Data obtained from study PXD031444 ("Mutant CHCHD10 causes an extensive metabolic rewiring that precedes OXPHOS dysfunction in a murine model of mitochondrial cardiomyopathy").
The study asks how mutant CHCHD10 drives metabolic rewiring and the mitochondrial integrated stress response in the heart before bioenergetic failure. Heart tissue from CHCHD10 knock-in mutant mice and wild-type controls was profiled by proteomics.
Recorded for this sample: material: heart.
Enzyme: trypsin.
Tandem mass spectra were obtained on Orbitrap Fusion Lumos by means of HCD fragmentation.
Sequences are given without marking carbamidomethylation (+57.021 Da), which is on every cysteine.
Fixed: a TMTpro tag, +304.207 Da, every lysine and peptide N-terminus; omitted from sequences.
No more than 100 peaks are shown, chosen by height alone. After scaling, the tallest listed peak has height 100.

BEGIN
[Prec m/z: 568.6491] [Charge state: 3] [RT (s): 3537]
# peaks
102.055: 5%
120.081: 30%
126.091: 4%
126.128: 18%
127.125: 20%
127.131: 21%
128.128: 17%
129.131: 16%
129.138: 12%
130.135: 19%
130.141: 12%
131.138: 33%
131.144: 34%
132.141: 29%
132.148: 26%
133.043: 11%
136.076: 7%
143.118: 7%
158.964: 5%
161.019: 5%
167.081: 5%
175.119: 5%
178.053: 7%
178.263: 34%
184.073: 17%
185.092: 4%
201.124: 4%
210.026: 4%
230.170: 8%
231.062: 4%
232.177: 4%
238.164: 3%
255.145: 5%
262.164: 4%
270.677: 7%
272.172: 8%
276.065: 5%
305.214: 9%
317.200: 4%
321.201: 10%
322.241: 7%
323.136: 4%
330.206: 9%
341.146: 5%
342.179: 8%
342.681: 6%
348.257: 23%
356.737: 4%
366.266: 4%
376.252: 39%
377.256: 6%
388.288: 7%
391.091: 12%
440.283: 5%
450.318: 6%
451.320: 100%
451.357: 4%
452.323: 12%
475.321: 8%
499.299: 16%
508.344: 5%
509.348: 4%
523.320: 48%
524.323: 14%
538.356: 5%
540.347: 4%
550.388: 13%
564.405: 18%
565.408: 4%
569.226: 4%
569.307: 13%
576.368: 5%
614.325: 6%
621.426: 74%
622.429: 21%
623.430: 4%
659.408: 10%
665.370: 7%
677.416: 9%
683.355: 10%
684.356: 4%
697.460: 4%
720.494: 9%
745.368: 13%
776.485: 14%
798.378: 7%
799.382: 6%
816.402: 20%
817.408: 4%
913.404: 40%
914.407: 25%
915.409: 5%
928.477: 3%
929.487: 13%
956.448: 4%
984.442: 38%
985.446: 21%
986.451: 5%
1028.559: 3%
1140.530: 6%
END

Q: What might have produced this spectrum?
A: AFCDDAVGLK
Conf.: near certain
Also possible: none close

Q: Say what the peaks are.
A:
m/z 120.08: immonium F
m/z 126.13: reporter
m/z 127.13: reporter
m/z 127.13: reporter
m/z 128.13: reporter
m/z 129.13: reporter
m/z 129.14: reporter
m/z 130.14: reporter
m/z 130.14: reporter
m/z 131.14: reporter
m/z 131.14: reporter
m/z 132.14: reporter
m/z 132.15: reporter
m/z 133.04: immonium C(cam)
m/z 231.06: int(DD)
m/z 276.07: int(CD)
m/z 305.21: intact tag
m/z 348.26: a1
m/z 376.25: b1
m/z 377.26: b1 M+1
m/z 391.09: int(CDD)
m/z 451.32: y1
m/z 452.32: y1 M+1
m/z 523.32: b2
m/z 524.32: b2 M+1
m/z 564.41: y2
m/z 565.41: y2 M+1
m/z 621.43: y3
m/z 622.43: y3 M+1
m/z 623.43: y3 M+2
m/z 683.36: b3
m/z 684.36: b3 M+1
m/z 720.49: y4
m/z 798.38: b4
m/z 799.38: b4 M+1
m/z 913.40: b5
m/z 914.41: b5 M+1
m/z 915.41: b5 M+2
m/z 956.45: a6
m/z 984.44: b6
m/z 985.45: b6 M+1
m/z 986.45: b6 M+2
m/z 1140.53: b8

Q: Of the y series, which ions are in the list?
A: y1, y2, y3 and y4.

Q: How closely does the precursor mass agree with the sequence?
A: Computed m/z 568.6476, giving +2.7 ppm error.